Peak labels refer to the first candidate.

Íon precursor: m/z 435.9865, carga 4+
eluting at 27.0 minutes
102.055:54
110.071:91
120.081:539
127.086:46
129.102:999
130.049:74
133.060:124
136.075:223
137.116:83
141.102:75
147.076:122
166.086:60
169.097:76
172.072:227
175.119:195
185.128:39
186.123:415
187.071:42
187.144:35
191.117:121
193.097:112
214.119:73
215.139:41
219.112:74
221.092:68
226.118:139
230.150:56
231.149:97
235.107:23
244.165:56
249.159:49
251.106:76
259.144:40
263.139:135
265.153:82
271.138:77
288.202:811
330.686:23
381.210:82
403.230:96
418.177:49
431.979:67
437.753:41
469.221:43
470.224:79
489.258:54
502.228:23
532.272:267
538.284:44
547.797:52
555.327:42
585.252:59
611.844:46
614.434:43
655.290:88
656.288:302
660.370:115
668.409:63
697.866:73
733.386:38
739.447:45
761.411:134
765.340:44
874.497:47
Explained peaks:
102.055: imm E
120.081: imm F
136.075: imm Y
175.119: y_1
259.144: b_2-NH3
288.202: y_2
330.686: y_5²⁺
381.210: y_6²⁺
403.230: y_3
437.753: y_7²⁺
489.258: y_13³⁺
502.228: b_5-NH3
532.272: y_4
538.284: y_14³⁺
547.797: y_9²⁺
611.844: y_10²⁺
660.370: y_5
697.866: y_12²⁺
733.386: y_13²⁺
761.411: y_6
874.497: y_7
Best hit: KFAGDKGYLTKEDLR
Estimated confidence: very strong
Lower-ranked matches: none
Elemental formula: C78H125N21O24
Share of listed intensity explained: 39%
Backbone bonds with an ion: 12 of 14
Protein's organism: Homo sapiens
Neutral mass: 1739.917 Da

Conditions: Sample organism: Homo sapiens. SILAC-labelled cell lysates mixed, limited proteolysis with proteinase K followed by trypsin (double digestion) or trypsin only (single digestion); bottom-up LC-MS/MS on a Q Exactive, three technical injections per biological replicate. Sample conditions: material: cell lysate; method: SILAC, Q Exactive; silac pair: MCF-10A vs MCF-7. Method used for fragmentation: HCD.